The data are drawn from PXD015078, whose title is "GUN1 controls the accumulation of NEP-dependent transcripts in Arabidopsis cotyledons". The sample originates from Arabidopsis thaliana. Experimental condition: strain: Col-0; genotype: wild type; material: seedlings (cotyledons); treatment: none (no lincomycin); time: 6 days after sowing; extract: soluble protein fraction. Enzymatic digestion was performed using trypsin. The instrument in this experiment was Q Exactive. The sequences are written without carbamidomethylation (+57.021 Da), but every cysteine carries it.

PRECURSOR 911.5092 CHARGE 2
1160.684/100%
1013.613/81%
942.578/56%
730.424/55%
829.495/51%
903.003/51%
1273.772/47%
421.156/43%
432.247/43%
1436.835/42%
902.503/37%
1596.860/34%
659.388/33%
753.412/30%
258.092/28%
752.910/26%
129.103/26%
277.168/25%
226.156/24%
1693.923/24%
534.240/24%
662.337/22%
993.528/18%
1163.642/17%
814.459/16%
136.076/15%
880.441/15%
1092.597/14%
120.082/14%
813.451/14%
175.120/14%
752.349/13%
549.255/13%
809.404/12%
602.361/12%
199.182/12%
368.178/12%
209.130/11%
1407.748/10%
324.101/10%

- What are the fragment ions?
  175.12 y(1)+; 602.36 y(5)+; 659.39 y(6)+; 730.42 y(7)+; 829.50 y(8)+; 942.58 y(9)+; 1013.61 y(10)+; 1160.68 y(11)+; 1273.77 y(12)+; 1436.84 y(13)+; 1596.86 y(14)+; 1693.92 y(15)+; 226.16 b(2)+; 549.26 b(4)+; 662.34 b(5)+; 809.40 b(6)+; 880.44 b(7)+; 993.53 b(8)+; 1092.60 b(9)+; 1163.64 b(10)+; 209.13 b(2)-NH3+; 368.18 b(3)-H2O+; 902.50 precursor-H2O++; 903.00 precursor-NH3++; 258.09 int. PC; 324.10 int. CY; 421.16 int. PCY; 534.24 int. PCYL; 752.35 int. PCYLFA; 120.08 imm(F); 136.08 imm(Y)

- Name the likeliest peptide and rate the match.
  KPCYLFALVAGQLVSR
Posterior probability: 99%

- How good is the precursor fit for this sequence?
  The error is +3.7 ppm relative to the theoretical m/z of 911.5058.